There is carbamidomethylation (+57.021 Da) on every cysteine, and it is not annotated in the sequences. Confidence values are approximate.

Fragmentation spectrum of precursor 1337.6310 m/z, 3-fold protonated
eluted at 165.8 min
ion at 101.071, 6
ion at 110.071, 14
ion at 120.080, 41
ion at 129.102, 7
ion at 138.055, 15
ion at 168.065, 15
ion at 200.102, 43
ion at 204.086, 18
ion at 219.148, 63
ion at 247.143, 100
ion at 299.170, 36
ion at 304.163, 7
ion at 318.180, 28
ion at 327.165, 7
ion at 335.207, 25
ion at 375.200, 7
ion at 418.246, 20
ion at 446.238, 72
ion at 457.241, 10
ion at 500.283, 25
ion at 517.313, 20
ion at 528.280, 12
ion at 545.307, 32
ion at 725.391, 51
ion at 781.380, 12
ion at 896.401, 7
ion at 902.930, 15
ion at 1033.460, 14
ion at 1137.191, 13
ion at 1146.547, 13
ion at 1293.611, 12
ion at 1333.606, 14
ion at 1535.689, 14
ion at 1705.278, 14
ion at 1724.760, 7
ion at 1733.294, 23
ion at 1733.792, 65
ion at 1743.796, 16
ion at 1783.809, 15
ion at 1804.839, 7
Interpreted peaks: 327.165: y6(2+), 781.380: y7 +Q, 896.401: y8 +D, 1033.460: y9 +H, 1146.547: y10 +L, 1293.611: y11 +F, 1804.839: y15, 902.930: y15(2+), 1333.606: y23(2+), 1535.689: y26(2+) +EQF, 1705.278: y29(2+) +PEI, 1733.792: y30(2+) +G, 247.143: b2 +FV, 318.180: b3 +A, 446.238: b4 +Q, 545.307: b5 +V, 129.102: y1-H2O, 1724.760: y30-H2O(2+), 528.280: b5-NH3, 219.148: a2, 418.246: a4, 517.313: a5, 200.102: int AQ, 299.170: int VAQ, 101.071: immonium Q, 110.071: immonium H, 120.080: immonium F
First choice: FVAQVGPEIEQFSIENSTDN(deam)PDLWFLHDQNSSAFK
Confidence: low
Not ruled out: FVAQVGPEIEQFSIEN(deam)STDNPDLWFLHDQNSSAFK, low
Localization is not certain.
From protein: SURP and G-patch domain-containing protein 2 (SUGP2, Q8IX01)
Species: Homo sapiens
Observed mass: 4009.871 Da

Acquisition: Organism of origin: Homo sapiens. Proteins were subjected to digestion with trypsin. Fragmentation | HCD.